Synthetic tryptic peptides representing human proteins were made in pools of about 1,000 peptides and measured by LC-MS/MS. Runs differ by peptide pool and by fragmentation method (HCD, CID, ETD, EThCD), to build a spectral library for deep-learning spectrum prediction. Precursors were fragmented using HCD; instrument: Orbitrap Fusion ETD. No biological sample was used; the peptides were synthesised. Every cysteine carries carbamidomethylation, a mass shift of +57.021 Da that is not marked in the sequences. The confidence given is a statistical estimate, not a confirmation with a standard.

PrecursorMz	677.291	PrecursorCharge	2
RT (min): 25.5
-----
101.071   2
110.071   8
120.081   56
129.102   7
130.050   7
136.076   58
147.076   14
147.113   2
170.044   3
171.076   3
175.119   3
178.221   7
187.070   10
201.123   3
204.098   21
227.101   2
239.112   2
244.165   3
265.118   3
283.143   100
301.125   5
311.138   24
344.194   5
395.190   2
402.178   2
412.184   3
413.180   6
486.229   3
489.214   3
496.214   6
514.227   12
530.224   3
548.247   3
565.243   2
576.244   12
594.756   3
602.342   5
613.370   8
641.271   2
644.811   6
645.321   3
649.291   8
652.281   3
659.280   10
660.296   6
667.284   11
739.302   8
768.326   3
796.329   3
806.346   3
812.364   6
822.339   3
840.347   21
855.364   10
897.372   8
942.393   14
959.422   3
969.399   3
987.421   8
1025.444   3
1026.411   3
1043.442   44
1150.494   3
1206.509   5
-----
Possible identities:
1. FYTSSTHYYGQ | almost certain, 99%
Molecular formula: C63H80N14O20 | Bond coverage: 10 of 10 | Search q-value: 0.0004 | Specificity: one end was not made by the enzyme | Stretches of unproven order: none
What each peak is: [(101.071, "immonium Q"), (110.071, "immonium H"), (120.081, "immonium F"), (130.050, "y(1)-NH3"), (136.076, "immonium Y"), (147.076, "y(1)"), (187.070, "y(2)-NH3"), (204.098, "y(2)"), (239.112, "TH internal"), (265.118, "YT internal"), (283.143, "a(2)"), (301.125, "HY internal"), (311.138, "b(2)"), (402.178, "THY internal"), (412.184, "b(3)"), (413.180, "SSTH internal"), (489.214, "STHY internal"), (530.224, "y(4)"), (565.243, "THYY internal"), (594.756, "y(10)-H2O^2"), (667.284, "y(5)"), (768.326, "y(6)"), (806.346, "b(7)-H2O"), (855.364, "y(7)"), (942.393, "y(8)"), (959.422, "a(8)"), (969.399, "b(8)-H2O"), (987.421, "b(8)"), (1025.444, "y(9)-H2O"), (1026.411, "y(9)-NH3"), (1043.442, "y(9)"), (1150.494, "b(9)"), (1206.509, "y(10)")]